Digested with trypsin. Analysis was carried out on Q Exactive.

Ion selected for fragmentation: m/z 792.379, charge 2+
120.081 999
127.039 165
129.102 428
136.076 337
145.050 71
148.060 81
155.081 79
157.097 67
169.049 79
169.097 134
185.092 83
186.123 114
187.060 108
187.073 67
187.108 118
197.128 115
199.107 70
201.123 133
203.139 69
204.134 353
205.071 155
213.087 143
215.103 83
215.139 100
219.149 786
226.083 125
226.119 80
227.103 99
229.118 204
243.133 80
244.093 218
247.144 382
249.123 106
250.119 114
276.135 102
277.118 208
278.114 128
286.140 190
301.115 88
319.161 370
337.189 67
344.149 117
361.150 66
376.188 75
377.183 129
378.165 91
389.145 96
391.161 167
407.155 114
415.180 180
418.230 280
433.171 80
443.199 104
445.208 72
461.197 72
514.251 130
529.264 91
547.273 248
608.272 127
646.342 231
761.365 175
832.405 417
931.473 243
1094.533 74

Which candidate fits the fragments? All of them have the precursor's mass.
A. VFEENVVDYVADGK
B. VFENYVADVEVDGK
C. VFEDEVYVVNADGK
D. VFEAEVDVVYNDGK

B, sequence VFENYVADVEVDGK. Totals of matched b and y ions: 4 for A, 11 for B, 5 for C and 4 for D.

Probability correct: 99%
Peak assignments: 204.134 [y2], 319.161 [y3], 418.230 [y4], 547.273 [y5], 646.342 [y6], 761.365 [y7], 832.405 [y8], 931.473 [y9], 1094.533 [y10], 247.144 [b2], 376.188 [b3], 129.102 [y1-H2O], 186.123 [y2-H2O], 187.108 [y2-NH3], 529.264 [y5-H2O], 219.149 [a2], 187.073 [int. AD], 201.123 [int. VE-CO], 215.103 [int. DV], 226.083 [int. EN-H2O], 229.118 [int. VE], 244.093 [int. EN], 249.123 [int. FE-CO], 250.119 [int. NY-CO], 277.118 [int. FE], 278.114 [int. NY], 286.140 [int. VAD], 377.183 [int. NYV], 389.145 [int. ENY-H2O], 391.161 [int. FEN], 407.155 [int. ENY], 415.180 [int. ADVE], 120.081 [imm F], 136.076 [imm Y]